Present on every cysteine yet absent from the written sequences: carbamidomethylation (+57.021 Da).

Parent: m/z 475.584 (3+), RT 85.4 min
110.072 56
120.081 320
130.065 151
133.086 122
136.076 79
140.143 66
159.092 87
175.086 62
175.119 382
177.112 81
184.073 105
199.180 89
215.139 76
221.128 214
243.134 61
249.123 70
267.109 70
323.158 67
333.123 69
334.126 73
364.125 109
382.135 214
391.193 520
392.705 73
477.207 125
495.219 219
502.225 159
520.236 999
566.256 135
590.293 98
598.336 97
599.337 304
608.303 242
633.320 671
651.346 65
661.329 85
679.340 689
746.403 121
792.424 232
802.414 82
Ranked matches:
1) EHDILALLESER (0.99)
PTMs: none
Molecular formula: C61H101N17O22
Theoretical neutral mass: 1423.7307 Da
Intensity explained: 69%
Backbone bonds with an ion: 9 of 11
Organism: Phaffia rhodozyma
Identified fragments:
110.072 56 H immonium
120.081 320 ?
130.065 151 ?
133.086 122 ?
136.076 79 ?
140.143 66 ?
159.092 87 ?
175.086 62 ?
175.119 382 y1
177.112 81 ?
184.073 105 ?
199.180 89 ?
215.139 76 internal-LE-28
221.128 214 ?
243.134 61 internal-LE
249.123 70 ?
267.109 70 b2
323.158 67 ?
333.123 69 ?
334.126 73 ?
364.125 109 b3-18
382.135 214 b3
391.193 520 y3
392.705 73 ?
477.207 125 b4-18
495.219 219 b4
502.225 159 y4-18
520.236 999 y4
566.256 135 ?
590.293 98 b5-18
598.336 97 ?
599.337 304 ?
608.303 242 b5
633.320 671 y5
651.346 65 a6
661.329 85 b6-18
679.340 689 b6
746.403 121 y6
792.424 232 b7
802.414 82 ?

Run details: Derived from Phaffia rhodozyma. Digest: trypsin. The fragmentation method was HCD, and the measurements were made on Q Exactive HF-X.